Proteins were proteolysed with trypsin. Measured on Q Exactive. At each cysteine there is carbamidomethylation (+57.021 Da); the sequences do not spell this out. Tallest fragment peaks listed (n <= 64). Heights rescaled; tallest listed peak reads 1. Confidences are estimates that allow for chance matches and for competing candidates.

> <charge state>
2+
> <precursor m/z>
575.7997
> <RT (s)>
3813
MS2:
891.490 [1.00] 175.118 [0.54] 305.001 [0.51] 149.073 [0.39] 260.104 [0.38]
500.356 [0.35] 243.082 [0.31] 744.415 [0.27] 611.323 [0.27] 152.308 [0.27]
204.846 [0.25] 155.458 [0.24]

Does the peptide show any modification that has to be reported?
No, nothing to report.

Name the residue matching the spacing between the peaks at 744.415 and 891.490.
Difference 147.075, in line with phenylalanine (F) (residue mass 147.068).

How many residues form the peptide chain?
The peptide has 9 residues.

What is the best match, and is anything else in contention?
MQFEDILVR
Match confidence: 99%

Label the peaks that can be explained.
y(1)	175.118
y(4)	500.356
y(6)	744.415
y(7)	891.490
b(2)	260.104
b(2)-NH3	243.082

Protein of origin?
NAD-specific glutamate dehydrogenase (gdh, O53203), residues 419 to 427.

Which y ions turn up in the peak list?
y1, y4, y6 and y7.

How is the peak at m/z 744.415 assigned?
m/z 744.415 is due to y(6), that is, the last 6 residues (EDILVR), charge 1+.

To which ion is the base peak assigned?
The peak at m/z 891.490 comes from y(7), that is, the last 7 residues (FEDILVR), charge 1+.